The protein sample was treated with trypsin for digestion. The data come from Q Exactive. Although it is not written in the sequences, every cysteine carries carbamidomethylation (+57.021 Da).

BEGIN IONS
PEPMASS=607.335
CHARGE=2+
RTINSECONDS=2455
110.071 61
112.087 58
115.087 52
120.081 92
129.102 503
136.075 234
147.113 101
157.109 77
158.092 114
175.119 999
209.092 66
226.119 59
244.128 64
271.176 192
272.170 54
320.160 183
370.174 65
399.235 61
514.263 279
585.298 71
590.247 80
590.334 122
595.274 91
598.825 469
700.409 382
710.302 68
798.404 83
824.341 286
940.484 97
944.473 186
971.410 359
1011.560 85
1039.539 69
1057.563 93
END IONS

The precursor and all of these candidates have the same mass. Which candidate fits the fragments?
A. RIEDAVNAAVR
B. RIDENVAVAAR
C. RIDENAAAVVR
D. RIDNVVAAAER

Candidate A: RIEDAVNAAVR. The counts of b and y ions that match are 9 for A, 7 for B, 7 for C and 4 for D.

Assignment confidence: very strong, 99%
Assignments: imm. R-NH3 112.087 | y1-H2O 157.109 | y1-NH3 158.092 | y1 175.119 | b3 399.235 | b4 514.263 | b5 585.298 | p-NH3++ 598.825 | y7 700.409 | b7 798.404 | b9 940.484 | y9 944.473 | y10 1057.563